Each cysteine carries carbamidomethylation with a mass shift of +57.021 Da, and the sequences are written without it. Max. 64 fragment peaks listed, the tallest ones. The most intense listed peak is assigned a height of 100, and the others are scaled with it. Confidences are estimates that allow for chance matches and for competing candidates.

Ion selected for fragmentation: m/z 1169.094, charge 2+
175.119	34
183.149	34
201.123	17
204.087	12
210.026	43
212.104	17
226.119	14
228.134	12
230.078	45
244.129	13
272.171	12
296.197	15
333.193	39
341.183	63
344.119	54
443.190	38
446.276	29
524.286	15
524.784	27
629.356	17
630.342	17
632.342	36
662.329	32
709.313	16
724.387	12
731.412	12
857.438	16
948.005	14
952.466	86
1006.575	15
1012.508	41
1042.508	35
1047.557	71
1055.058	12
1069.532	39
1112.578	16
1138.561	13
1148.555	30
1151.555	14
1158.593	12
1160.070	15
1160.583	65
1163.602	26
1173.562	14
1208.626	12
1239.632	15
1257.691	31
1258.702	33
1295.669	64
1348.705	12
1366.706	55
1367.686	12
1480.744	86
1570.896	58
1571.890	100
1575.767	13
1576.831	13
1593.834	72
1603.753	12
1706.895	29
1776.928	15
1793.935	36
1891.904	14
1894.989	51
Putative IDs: {"NDNVTSLLNASSDKFVADLWK": "secure"}
PTMs: none | Chemical formula: C103H161N27O35 | Calculated monoisotopic mass: 2336.1648 Da | Bonds covered: 15 of 20 | From protein: Myosin-11 (MYH11, P35749) | Position in protein: 600-620 | Organism: Homo sapiens | Neutral mass: 2336.173 Da | Stretches of unproven order: N1-D2, S12-D13, K14-F15, A17-D18, W20-K21
What each peak is:
201.123 internal VT
228.134 internal LN
230.078 b2
244.129 internal DK
333.193 y2
344.119 b3
443.190 b4
446.276 y3
632.342 y5
731.412 y6
857.438 b8
948.005 y17(2+)
1006.575 y8
1042.508 b10
1160.070 precursor-H2O(2+)
1160.583 precursor-NH3(2+)
1208.626 y10
1295.669 y11
1348.705 y12-H2O
1366.706 y12
1480.744 y13
1576.831 y14-NH3
1593.834 y14
1706.895 y15
1776.928 y16-NH3
1793.935 y16
1891.904 b18
1894.989 y17

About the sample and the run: Sample source (organism): Homo sapiens. Fragmented using HCD.